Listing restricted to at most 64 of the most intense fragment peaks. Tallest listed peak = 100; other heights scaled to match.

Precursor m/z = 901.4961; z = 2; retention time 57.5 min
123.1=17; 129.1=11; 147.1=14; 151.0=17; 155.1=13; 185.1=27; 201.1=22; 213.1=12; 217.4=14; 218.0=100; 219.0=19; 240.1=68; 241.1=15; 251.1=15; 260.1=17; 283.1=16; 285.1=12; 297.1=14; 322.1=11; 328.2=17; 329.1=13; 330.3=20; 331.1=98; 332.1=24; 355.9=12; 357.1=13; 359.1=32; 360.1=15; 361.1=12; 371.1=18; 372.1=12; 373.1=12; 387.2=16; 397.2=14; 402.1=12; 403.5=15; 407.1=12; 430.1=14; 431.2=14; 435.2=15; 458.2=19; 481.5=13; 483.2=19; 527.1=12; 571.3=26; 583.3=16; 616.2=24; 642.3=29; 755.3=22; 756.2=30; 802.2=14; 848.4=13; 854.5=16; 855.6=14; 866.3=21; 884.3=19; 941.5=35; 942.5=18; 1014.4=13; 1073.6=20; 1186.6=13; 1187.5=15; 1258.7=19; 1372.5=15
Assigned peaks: 147.1 (y1) | 260.1 (y2) | 359.1 (y3) | 458.2 (y4) | 571.3 (y5) | 642.3 (y6) | 755.3 (y7) | 854.5 (y8) | 941.5 (y9) | 1186.6 (y11) | 1372.5 (y13) | 218.0 (b2) | 331.1 (b3) | 430.1 (b4) | 616.2 (b6) | 129.1 (y1-H2O) | 527.1 (b5-H2O) | 402.1 (a4) | 942.5 (y9 isotope)
Call: GC(cam)IVDANMSVLALVVLK
How sure: high
Calculated mass: 1800.9842 Da; Mass error: -3.6 ppm; Share of listed intensity explained: 41%; Bond coverage: 13 of 16; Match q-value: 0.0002; Neutral mass: 1800.978 Da; Order not shown by the fragments: G1-C2, D5-A6, N7-M8

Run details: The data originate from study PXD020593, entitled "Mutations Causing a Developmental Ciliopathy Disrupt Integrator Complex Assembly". The study covers Drosophila melanogaster and Homo sapiens. Recorded for this sample: strain: S2. The digesting enzyme was trypsin. Instrument used: Orbitrap Fusion. Expect fragment mass errors of up to 0.5 m/z.